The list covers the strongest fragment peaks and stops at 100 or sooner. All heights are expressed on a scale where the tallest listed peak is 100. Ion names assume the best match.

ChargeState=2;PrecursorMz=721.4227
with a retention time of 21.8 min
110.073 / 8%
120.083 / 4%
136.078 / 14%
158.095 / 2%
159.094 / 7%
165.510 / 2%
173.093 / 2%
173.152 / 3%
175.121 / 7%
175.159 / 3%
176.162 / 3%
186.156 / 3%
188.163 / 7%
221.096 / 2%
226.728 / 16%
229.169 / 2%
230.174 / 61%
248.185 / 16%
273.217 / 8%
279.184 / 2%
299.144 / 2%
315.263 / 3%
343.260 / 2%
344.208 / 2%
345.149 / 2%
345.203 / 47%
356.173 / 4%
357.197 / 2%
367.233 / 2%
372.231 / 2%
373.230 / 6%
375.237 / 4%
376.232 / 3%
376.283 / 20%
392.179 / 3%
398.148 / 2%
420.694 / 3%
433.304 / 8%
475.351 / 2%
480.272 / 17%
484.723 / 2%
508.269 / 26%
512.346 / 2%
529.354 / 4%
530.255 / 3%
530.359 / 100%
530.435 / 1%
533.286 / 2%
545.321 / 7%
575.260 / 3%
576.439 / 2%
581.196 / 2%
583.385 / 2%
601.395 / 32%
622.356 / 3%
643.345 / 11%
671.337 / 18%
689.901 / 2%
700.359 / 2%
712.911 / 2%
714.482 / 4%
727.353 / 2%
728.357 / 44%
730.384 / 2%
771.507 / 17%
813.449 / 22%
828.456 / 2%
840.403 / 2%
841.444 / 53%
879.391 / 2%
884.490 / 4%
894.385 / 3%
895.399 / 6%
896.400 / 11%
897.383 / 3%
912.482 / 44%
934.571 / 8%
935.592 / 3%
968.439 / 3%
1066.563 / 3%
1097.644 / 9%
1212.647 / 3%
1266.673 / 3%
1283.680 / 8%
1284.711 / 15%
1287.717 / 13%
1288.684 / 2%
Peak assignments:
- 376.283: y(1) +K[TMT6plex]
- 433.304: y(2) +G
- 530.359: y(3) +P
- 601.395: y(4) +A
- 714.482: y(5) +L
- 771.507: y(6) +G
- 934.571: y(7) +Y
- 1097.644: y(8) +Y
- 345.203: b(1) +[TMT6plex]-D
- 508.269: b(2) +Y
- 671.337: b(3) +Y
- 728.357: b(4) +G
- 841.444: b(5) +L
- 912.482: b(6) +A
- 1066.563: b(8) +PG
- 512.346: y(3)-H2O
- 583.385: y(4)-H2O
- 480.272: a(2)
- 643.345: a(3)
- 700.359: a(4)
- 813.449: a(5)
- 884.490: a(6)
- 712.911: precursor-NH3++
- 221.096: YG internal
- 136.078: Y immonium
- 230.174: intact tag
Candidate sequences:
1. [TMT6plex]-DYYGLAPGK[TMT6plex] (99%)
Precursor mass error: +20.1 ppm | Explained intensity: 69% | Backbone bonds with an ion: 8 of 8 | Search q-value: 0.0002 | Observed mass: 1440.831 Da

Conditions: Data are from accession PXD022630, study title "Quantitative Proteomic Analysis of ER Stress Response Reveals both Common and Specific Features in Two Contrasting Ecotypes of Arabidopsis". Sample from Arabidopsis thaliana. The sample: material: whole seedlings. Digested with trypsin. Fragmentation: HCD; instrument: Q Exactive.